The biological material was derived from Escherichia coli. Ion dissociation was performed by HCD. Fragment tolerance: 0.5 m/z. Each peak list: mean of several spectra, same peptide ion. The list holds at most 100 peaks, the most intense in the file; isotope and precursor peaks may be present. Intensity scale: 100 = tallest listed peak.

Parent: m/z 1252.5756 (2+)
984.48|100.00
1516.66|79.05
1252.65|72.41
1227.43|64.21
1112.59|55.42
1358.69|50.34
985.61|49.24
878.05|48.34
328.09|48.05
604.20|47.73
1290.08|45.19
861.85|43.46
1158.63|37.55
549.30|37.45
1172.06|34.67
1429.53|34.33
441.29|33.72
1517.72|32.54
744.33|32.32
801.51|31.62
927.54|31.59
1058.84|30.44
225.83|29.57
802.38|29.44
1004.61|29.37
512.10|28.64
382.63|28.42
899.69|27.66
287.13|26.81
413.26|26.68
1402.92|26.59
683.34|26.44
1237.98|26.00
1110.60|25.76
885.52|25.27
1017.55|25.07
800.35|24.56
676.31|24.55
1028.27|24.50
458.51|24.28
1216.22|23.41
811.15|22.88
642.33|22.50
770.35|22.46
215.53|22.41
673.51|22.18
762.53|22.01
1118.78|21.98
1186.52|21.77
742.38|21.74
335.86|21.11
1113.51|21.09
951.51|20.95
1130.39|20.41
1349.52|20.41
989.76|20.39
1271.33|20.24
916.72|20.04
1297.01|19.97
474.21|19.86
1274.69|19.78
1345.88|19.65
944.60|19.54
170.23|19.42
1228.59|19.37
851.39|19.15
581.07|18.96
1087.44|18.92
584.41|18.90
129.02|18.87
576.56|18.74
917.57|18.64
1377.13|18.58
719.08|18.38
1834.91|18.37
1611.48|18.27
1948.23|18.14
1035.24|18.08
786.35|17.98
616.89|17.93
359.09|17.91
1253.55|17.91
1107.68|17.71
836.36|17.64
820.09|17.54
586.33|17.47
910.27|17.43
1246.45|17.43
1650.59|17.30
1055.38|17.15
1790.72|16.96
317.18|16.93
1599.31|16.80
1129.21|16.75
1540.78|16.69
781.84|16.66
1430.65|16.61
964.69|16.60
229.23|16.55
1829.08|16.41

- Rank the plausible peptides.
  AIPDDLYEASAMDGAGPFQNFFK
Probability correct: 0.99
Other contenders: nothing close

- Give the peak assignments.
  129.02 (y1-H2O); 441.29 (y3); 512.10 (b5); 683.34 (y5); 770.35 (b7-H2O); 927.54 (y7); 984.48 (y8); 985.61 (y8 M+1); 1112.59 (y10); 1113.51 (y10 M+1); 1227.43 (y11); 1228.59 (y11 M+1); 1358.69 (y12); 1429.53 (y13); 1430.65 (y13 M+1); 1516.66 (y14); 1517.72 (y14 M+1)

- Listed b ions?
  b5.